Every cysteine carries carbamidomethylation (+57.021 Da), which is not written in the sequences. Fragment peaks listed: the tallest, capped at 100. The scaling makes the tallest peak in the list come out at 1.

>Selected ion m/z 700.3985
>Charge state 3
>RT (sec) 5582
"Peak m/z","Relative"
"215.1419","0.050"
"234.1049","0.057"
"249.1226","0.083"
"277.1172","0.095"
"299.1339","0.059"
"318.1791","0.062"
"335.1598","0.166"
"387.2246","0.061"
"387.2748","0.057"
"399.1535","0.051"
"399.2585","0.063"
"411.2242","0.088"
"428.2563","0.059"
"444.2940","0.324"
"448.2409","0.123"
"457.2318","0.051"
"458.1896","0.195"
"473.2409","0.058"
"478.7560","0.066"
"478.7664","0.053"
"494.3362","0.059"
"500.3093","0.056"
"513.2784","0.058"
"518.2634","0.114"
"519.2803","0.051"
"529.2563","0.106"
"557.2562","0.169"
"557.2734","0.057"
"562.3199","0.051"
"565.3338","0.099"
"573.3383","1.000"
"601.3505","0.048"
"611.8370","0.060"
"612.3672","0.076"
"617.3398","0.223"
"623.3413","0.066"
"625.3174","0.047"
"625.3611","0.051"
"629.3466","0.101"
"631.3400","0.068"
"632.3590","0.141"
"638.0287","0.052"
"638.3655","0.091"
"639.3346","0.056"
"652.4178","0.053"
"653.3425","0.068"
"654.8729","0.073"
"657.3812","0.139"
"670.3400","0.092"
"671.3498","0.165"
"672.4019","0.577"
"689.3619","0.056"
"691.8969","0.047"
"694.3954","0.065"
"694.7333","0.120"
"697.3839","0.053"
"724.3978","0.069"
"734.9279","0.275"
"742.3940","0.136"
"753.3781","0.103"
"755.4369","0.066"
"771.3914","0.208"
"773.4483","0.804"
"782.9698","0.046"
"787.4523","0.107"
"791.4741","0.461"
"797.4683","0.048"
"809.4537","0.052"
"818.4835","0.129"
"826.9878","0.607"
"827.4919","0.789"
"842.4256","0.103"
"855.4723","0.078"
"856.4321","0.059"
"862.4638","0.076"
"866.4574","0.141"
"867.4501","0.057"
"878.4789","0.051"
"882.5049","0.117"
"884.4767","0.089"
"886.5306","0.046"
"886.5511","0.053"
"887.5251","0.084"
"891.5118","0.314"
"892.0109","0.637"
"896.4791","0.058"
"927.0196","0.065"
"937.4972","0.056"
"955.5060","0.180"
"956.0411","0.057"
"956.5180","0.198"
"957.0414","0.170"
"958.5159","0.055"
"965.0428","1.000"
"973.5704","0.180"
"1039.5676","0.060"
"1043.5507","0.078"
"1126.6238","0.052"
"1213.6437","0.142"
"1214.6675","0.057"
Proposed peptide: no peptide assigned
Measured neutral mass: 2098.174 Da

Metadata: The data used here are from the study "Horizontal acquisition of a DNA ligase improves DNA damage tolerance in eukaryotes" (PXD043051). The analysed material came from Adineta vaga. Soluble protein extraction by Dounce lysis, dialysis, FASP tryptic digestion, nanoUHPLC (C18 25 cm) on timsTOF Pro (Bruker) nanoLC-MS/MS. Recorded for this sample: material: whole animal soluble protein extract. Digestion protease: trypsin. Note that the instrument was timsTOF Pro.